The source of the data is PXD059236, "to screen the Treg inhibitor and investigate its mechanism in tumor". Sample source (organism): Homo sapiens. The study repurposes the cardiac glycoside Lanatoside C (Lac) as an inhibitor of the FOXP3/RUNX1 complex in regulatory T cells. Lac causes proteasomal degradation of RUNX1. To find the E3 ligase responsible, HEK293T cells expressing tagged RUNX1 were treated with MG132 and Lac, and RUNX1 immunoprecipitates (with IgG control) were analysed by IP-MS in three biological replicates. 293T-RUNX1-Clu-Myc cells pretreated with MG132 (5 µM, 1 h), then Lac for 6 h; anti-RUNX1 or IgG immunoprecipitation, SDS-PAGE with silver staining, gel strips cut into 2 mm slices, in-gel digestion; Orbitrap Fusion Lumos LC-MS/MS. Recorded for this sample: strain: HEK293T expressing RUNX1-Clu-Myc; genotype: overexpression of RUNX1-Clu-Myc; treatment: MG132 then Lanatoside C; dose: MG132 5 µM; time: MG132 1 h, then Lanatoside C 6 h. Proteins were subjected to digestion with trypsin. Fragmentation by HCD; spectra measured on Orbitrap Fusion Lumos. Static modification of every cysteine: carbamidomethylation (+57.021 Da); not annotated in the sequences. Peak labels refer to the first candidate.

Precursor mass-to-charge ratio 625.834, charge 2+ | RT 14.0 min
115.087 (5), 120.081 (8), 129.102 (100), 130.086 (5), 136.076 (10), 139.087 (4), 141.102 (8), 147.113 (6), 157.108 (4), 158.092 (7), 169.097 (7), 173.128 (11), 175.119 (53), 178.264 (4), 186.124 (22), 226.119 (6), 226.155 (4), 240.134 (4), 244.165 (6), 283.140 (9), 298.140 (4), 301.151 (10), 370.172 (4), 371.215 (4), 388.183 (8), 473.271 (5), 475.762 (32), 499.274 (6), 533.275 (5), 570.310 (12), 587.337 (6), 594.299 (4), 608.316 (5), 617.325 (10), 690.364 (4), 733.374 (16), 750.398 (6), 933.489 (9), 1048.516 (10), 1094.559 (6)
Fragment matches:
| m/z | ion |
|---|---|
| 175.119 | y_1 +R |
| 587.337 | y_5 |
| 750.398 | y_6 +Y |
| 475.762 | y_8++ +SL |
| 533.275 | y_9++ +D |
| 186.124 | b_2 +GK |
| 301.151 | b_3 +D |
| 388.183 | b_4 +S |
| 157.108 | y_1-H2O |
| 158.092 | y_1-NH3 |
| 371.215 | y_3-NH3 |
| 499.274 | y_4-NH3 |
| 570.310 | y_5-NH3 |
| 733.374 | y_6-NH3 |
| 933.489 | y_8-NH3 |
| 1048.516 | y_9-NH3 |
| 169.097 | b_2-NH3 |
| 283.140 | b_3-H2O |
| 370.172 | b_4-H2O |
| 617.325 | precursor-NH3++ |
| 136.076 | imm. Y |
Leading candidate: GKDSLYAQGRR
Confidence: near certain, 99%
Elemental formula: C52H87N19O17 | Theoretical neutral mass: 1249.6527 Da | Explained intensity: 55% | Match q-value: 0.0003 | Neutral mass: 1249.653 Da